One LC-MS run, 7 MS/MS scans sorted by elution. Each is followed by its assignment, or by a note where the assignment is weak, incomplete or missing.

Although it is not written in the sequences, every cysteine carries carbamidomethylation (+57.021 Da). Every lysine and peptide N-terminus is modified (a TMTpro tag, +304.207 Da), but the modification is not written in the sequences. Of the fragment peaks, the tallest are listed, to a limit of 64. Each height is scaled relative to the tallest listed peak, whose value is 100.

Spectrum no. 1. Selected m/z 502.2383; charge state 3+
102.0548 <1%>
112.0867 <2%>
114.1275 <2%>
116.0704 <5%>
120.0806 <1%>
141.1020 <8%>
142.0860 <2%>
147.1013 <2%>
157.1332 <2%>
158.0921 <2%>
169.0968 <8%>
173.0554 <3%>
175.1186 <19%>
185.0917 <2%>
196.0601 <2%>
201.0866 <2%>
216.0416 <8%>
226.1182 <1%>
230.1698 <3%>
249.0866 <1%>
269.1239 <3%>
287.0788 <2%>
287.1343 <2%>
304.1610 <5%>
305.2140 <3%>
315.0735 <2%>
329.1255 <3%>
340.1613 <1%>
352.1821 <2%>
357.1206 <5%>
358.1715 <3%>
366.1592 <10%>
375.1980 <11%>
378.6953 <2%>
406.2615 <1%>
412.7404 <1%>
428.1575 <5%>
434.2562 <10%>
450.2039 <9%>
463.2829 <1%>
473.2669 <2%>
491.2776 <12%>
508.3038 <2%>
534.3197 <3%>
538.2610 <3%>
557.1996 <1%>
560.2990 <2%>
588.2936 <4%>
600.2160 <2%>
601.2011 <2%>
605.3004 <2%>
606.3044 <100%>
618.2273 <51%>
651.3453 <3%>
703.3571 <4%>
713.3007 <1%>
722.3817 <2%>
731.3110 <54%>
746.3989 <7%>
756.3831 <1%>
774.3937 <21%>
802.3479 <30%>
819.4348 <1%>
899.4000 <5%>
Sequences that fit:
* EGDPAIY[Phospho]AER 0.99
Molecular formula: C56[13C]7H99N14[15N]2O24P; Monoisotopic mass: 1503.6931 Da; Source protein: Testin (TES, Q9UGI8)
Labelled peaks: 102.0548 (Imm-E) | 112.0867 (Imm-R-NH3) | 141.1020 (internal PA-CO) | 158.0921 (y1-NH3) | 169.0968 (internal PA) | 173.0554 (internal GD) | 175.1186 (y1) | 201.0866 (internal AE) | 216.0416 (Imm-Y(ph)) | 287.0788 (internal Y[Phospho]A-CO) | 287.1343 (y2-NH3) | 304.1610 (y2) | 305.2140 (intact tag) | 315.0735 (internal Y[Phospho]A) | 329.1255 (internal IY[Phospho]-CO) | 357.1206 (internal IY[Phospho]) | 358.1715 (y3-NH3) | 366.1592 (y5^2) | 375.1980 (y3) | 406.2615 (a1) | 428.1575 (internal AIY[Phospho]) | 434.2562 (b1) | 450.2039 (y7^2) | 463.2829 (a2) | 473.2669 (b2-H2O) | 491.2776 (b2) | 557.1996 (internal IY[Phospho]AE) | 588.2936 (b3-H2O) | 600.2160 (y4-H2O) | 601.2011 (y4-NH3) | 606.3044 (b3) | 618.2273 (y4) | 703.3571 (b4) | 713.3007 (y5-H2O) | 731.3110 (y5) | 746.3989 (a5) | 756.3831 (b5-H2O) | 774.3937 (b5) | 802.3479 (y6) | 899.4000 (y7)

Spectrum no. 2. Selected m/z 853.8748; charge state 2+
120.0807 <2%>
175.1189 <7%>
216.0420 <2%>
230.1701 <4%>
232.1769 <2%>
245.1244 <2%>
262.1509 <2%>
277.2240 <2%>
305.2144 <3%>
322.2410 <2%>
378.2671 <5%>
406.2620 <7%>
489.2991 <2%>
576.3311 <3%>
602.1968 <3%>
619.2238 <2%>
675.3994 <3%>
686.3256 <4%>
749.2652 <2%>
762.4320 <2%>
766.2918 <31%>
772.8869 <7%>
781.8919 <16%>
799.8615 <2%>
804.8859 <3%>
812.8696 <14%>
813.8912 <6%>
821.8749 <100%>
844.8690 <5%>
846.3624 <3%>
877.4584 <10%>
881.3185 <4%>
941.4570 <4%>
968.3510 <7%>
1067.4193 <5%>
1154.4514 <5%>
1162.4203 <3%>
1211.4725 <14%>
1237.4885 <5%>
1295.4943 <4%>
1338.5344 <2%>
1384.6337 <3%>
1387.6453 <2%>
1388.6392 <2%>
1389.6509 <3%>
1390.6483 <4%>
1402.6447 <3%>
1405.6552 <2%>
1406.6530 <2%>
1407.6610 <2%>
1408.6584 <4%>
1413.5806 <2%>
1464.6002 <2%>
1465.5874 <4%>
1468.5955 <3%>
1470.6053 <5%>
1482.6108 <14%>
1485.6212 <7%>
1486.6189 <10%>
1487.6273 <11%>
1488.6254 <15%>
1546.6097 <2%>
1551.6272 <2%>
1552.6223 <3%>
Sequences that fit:
* TM[Oxidation]SVSDFNY[Phospho]SR 0.99
Molecular formula: C63[13C]7H109N16[15N]2O27PS; Monoisotopic mass: 1705.7343 Da; Source protein: Erbin (ERBIN, Q96RT1)
Labelled peaks: 120.0807 (Imm-F) | 175.1189 (y1) | 216.0420 (Imm-Y(ph)) | 245.1244 (y2-NH3) | 262.1509 (y2) | 305.2144 (intact tag) | 378.2671 (a1) | 406.2620 (b1) | 489.2991 (b2-CH4SO) | 576.3311 (b3-CH4SO) | 602.1968 (y4-NH3) | 619.2238 (y4) | 675.3994 (b4-CH4SO) | 749.2652 (y5-NH3) | 762.4320 (b5-CH4SO) | 766.2918 (y5) | 804.8859 (precursor-H3PO4^2) | 821.8749 (precursor-CH4SO^2) | 844.8690 (precursor-H2O^2) | 877.4584 (b6-CH4SO) | 881.3185 (y6) | 941.4570 (b6) | 968.3510 (y7) | 1067.4193 (y8) | 1154.4514 (y9) | 1237.4885 (y10-CH4SO)

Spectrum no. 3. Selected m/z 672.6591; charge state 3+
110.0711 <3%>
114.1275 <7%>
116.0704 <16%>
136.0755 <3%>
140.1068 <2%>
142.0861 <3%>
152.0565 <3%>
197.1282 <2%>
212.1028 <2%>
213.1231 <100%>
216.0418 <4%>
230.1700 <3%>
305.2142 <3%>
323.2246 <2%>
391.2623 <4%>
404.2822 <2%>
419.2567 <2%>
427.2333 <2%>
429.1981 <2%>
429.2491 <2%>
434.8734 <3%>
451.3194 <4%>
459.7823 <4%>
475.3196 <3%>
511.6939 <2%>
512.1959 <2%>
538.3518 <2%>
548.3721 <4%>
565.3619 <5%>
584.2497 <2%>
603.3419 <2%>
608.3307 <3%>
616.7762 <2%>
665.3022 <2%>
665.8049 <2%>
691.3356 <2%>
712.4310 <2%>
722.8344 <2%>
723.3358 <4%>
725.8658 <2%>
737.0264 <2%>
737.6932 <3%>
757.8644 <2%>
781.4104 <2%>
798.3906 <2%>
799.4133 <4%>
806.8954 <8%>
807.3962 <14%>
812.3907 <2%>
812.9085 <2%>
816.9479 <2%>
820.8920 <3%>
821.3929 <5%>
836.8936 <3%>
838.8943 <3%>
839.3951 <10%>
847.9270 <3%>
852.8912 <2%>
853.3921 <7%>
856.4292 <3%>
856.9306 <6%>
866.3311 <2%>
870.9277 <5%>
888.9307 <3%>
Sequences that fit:
* NM[Oxidation]TPY[Phospho]RSPPPYVPP 0.75
* NM[Oxidation]TPYRS[Phospho]PPPYVPP 0.05
Labelled peaks (top candidate): 116.0704 (y1) | 136.0755 (Imm-Y) | 197.1282 (internal VP) | 213.1231 (y2) | 216.0418 (Imm-Y(ph)) | 305.2142 (intact tag) | 391.2623 (a1) | 419.2567 (b1) | 603.3419 (b3-CH4SO) | 616.7762 (b7-H2O^2) | 665.3022 (b8-H2O^2) | 665.8049 (b8-H2O^2 13C) | 722.8344 (b9^2) | 723.3358 (b9^2 13C) | 852.8912 (b11^2)

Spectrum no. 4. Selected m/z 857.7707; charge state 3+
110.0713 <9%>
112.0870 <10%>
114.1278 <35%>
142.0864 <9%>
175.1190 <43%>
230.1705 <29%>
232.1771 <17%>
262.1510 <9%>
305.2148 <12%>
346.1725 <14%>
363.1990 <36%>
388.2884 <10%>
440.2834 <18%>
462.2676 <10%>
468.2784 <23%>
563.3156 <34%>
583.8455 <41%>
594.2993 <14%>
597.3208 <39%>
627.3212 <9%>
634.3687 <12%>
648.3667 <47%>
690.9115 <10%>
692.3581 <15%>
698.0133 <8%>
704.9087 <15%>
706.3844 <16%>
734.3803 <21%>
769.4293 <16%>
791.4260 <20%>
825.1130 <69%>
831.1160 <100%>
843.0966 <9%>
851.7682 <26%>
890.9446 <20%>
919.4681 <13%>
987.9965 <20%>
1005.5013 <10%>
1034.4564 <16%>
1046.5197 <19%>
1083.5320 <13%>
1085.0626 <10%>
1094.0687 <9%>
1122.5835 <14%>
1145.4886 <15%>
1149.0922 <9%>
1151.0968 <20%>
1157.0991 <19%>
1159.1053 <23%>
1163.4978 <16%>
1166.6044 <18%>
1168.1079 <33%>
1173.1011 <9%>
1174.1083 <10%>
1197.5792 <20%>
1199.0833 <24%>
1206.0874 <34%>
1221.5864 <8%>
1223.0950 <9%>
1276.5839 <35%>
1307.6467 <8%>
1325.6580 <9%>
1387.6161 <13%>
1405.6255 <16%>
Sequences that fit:
* YEHKEIEY[Phospho]VETVTSR 0.99
Molecular formula: C99[13C]14H178N23[15N]4O38P; Monoisotopic mass: 2570.2915 Da; Source protein: BAR/IMD domain-containing adapter protein 2-like 1 (BAIAP2L1, Q9UHR4)
Labelled peaks: 110.0713 (Imm-H) | 112.0870 (Imm-R-NH3) | 175.1190 (y1) | 262.1510 (y2) | 305.2148 (intact tag) | 346.1725 (y3-NH3) | 363.1990 (y3) | 440.2834 (a1) | 462.2676 (y4) | 468.2784 (b1) | 563.3156 (y5) | 583.8455 (b4^2) | 597.3208 (b2) | 648.3667 (b5^2) | 692.3581 (y6) | 704.9087 (b6^2) | 706.3844 (a3) | 734.3803 (b3) | 769.4293 (b7^2) | 791.4260 (y7) | 825.1130 (precursor-H3PO4^3) | 851.7682 (precursor-H2O^3) | 890.9446 (b8^2) | 919.4681 (y12^2) | 987.9965 (y13^2) | 1034.4564 (y8) | 1046.5197 (b11-H2O^2) | 1145.4886 (y9-H2O) | 1163.4978 (y9) | 1276.5839 (y10) | 1387.6161 (y11-H2O) | 1405.6255 (y11)

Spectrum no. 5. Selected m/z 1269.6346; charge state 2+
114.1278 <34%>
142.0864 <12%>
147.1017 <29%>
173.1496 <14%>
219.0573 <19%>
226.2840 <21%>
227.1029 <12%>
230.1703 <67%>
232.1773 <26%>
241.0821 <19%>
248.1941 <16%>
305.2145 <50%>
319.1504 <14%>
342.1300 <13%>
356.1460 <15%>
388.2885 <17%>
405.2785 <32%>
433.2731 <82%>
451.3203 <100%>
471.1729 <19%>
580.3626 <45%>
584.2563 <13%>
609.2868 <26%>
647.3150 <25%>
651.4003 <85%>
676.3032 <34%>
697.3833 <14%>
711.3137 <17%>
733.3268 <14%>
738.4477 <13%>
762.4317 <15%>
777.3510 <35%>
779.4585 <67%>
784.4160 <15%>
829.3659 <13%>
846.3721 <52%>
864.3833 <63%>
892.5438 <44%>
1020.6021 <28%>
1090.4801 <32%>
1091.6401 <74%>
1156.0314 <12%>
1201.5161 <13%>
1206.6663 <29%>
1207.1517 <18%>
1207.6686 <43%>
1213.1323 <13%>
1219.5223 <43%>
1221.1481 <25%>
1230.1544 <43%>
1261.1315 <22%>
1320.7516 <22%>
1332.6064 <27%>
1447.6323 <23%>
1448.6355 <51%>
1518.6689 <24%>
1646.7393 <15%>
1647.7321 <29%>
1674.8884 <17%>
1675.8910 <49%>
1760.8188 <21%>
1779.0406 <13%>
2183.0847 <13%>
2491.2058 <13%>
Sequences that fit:
* QY[Phospho]TSPEEIDAQLQAEK 0.99
Molecular formula: C95[13C]14H175N22[15N]4O40P; Monoisotopic mass: 2537.2548 Da; Source protein: 28 kDa heat- and acid-stable phosphoprotein (PDAP1, Q13442)
Labelled peaks: 227.1029 (internal PE) | 305.2145 (intact tag) | 356.1460 (internal PEE) | 405.2785 (a1) | 433.2731 (b1) | 451.3203 (y1) | 580.3626 (y2) | 584.2563 (internal PEEID) | 651.4003 (y3) | 676.3032 (b2) | 762.4317 (y4-NH3) | 777.3510 (b3) | 779.4585 (y4) | 846.3721 (b4-H2O) | 864.3833 (b4) | 892.5438 (y5) | 1020.6021 (y6) | 1090.4801 (b6) | 1091.6401 (y7) | 1201.5161 (b7-H2O) | 1206.6663 (y8) | 1207.6686 (y8 13C) | 1219.5223 (b7) | 1261.1315 (precursor-NH3^2) | 1332.6064 (b8) | 1447.6323 (b9) | 1518.6689 (b10) | 1646.7393 (b11) | 1647.7321 (b11 13C) | 1674.8884 (y12)

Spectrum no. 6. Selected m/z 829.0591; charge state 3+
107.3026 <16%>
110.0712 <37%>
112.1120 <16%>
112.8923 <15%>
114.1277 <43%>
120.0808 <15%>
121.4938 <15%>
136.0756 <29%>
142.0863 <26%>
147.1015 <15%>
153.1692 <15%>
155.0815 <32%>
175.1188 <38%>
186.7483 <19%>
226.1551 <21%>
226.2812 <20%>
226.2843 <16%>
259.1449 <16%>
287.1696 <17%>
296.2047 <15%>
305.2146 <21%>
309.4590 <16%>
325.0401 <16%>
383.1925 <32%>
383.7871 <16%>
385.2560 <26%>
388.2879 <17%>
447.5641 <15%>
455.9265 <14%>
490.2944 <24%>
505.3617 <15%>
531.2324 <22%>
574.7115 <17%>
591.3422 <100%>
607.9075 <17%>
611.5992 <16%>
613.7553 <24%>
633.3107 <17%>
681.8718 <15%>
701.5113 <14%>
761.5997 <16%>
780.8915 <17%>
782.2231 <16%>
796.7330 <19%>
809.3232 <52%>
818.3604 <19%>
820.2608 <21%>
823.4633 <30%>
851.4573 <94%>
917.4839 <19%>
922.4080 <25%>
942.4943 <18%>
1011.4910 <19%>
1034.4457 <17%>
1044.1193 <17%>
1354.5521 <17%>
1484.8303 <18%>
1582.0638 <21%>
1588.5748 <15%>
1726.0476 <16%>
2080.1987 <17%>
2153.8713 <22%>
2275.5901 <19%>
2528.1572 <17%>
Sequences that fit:
* GQTPYPGVENSEIYDY[Phospho]LR 0.90
Molecular formula: C102[13C]7H163N24[15N]2O38P; Monoisotopic mass: 2484.1535 Da; Source protein: Tyrosine-protein kinase receptor UFO (AXL, P30530)
Labelled peaks: 136.0756 (Imm-Y) | 175.1188 (y1) | 305.2146 (intact tag) | 383.1925 (internal PGVE) | 490.2944 (b2) | 531.2324 (y3) | 591.3422 (b3) | 809.3232 (y5) | 823.4633 (a5) | 851.4573 (b5) | 922.4080 (y6)

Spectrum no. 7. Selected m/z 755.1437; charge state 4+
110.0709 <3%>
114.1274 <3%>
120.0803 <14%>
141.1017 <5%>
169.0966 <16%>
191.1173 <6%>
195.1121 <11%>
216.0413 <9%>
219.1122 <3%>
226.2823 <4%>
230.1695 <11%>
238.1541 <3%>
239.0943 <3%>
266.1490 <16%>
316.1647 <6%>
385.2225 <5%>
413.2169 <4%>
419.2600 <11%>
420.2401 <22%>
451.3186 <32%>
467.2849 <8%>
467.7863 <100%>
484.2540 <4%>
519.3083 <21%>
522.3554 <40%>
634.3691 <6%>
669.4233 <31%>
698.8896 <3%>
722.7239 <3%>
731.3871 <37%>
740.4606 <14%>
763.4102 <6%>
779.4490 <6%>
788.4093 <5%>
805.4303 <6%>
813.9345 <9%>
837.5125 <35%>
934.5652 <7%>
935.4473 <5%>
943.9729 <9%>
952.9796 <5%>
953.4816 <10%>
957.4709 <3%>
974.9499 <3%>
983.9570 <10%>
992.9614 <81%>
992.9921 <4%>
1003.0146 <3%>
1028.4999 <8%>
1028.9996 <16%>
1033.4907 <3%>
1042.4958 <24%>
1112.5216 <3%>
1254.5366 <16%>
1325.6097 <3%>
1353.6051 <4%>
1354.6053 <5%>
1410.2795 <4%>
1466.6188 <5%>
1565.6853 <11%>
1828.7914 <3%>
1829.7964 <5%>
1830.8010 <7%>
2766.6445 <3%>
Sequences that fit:
* DVPDGPLLREETY[Phospho]DVPPAFAK 0.98
Molecular formula: C122[13C]14H212N27[15N]4O43P; Monoisotopic mass: 3016.5444 Da; Source protein: Breast cancer anti-estrogen resistance protein 1 (BCAR1, P56945)
Labelled peaks: 120.0803 (Imm-F) | 141.1017 (internal PA-CO) | 169.0966 (internal PA) | 191.1173 (internal AF-CO) | 195.1121 (internal PP) | 216.0413 (Imm-Y(ph)) | 219.1122 (internal AF) | 266.1490 (internal PPA) | 316.1647 (internal PAF) | 413.2169 (internal PPAF) | 419.2600 (y5^2) | 420.2401 (b1) | 451.3186 (y1) | 467.7863 (y6^2) | 484.2540 (internal PPAFA) | 519.3083 (b2) | 522.3554 (y2) | 634.3691 (b9^2) | 669.4233 (y3) | 698.8896 (b10^2) | 731.3871 (b4) | 740.4606 (y4) | 763.4102 (b11^2) | 788.4093 (b5) | 813.9345 (b12^2) | 837.5125 (y5) | 934.5652 (y6) | 935.4473 (b13^2) | 983.9570 (b14-H2O^2) | 992.9614 (b14^2) | 1033.4907 (b15-H2O^2) | 1042.4958 (b15^2)

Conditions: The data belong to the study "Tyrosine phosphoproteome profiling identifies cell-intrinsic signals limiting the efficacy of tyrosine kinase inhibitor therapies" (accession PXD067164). The biological source of the sample is Homo sapiens. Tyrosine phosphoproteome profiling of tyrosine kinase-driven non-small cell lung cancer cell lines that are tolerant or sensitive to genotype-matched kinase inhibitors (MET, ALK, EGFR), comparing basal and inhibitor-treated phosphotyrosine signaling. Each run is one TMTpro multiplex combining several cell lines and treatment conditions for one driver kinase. Digestion: trypsin. Acquisition details: instrument Orbitrap Exploris 480, fragmentation HCD.